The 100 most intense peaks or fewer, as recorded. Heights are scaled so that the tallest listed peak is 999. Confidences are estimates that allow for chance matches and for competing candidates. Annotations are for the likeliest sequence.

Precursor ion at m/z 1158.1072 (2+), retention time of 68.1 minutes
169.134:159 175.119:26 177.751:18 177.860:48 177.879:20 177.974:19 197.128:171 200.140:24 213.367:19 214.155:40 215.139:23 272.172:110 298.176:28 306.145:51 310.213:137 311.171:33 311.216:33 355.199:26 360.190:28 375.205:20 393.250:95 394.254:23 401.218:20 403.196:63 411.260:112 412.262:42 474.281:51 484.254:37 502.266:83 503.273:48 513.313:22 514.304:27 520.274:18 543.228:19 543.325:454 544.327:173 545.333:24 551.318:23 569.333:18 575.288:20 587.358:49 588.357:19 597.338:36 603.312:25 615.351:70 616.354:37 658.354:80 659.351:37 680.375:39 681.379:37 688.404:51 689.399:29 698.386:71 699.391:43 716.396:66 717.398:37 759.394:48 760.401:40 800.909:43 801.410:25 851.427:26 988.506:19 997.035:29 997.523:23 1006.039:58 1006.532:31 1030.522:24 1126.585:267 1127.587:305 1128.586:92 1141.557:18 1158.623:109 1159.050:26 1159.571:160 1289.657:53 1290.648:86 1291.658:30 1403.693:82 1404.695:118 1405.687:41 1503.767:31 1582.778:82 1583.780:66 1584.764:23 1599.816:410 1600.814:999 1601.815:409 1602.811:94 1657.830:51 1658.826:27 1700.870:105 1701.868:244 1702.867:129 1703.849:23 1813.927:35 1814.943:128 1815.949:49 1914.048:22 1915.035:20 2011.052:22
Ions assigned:
543.33 → y5
1599.82 → y15
1127.59 → y11+i
1126.59 → y11
544.33 → y5+i
310.21 → PVL internal
1404.70 → y13+i
411.26 → PVLT internal
272.17 → y2
1700.87 → y16
1128.59 → y11+2i
502.27 → b5
1582.78 → y15-NH3
1403.69 → y13
658.35 → y6
698.39 → b7-H2O
615.35 → b6
1583.78 → y15-NH3+i
716.40 → b7
403.20 → b4
1289.66 → y12
306.15 → b3
688.40 → a7
587.36 → a6
759.39 → y7
503.27 → b5+i
699.39 → b7-H2O+i
412.26 → PVLT internal+i
1405.69 → y13+2i
760.40 → y7+i
484.25 → b5-H2O
717.40 → b7+i
659.35 → y6+i
616.35 → b6+i
597.34 → b6-H2O
1813.93 → y17
311.17 → PVN internal
311.22 → PVL internal+i
997.04 → y19-NH3^2
298.18 → TPV internal
175.12 → y1
545.33 → y5+2i
401.22 → GFPV internal
375.21 → a4
588.36 → a6+i
Plausible peptides: {"TGFPVLTPVNYPGNVTN[Deamidated]GTIPR": 0.99}
Modifications: deamidation on N17
Formula: C105H163N27O32
Theoretical neutral mass: 2314.1957 Da
Error: +1.8 ppm
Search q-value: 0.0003
Precursor neutral mass: 2314.200 Da
Stretches of unproven order: T1-F3, P8-V9, P12-V15, G18-I20

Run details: The sample material stems from Maribacter sp. MAR_2009_72. The sample: strain: MAR_2009_72 (DSM 29384); material: cells; medium: HaHa_100V with 0.3 g/L casamino acids; treatment: galactose; dose: 2 g/L; time: harvest at OD600 0.25. Proteolysis was carried out with trypsin. For these measurements the instrument was Q Exactive HF and fragmentation was done by HCD.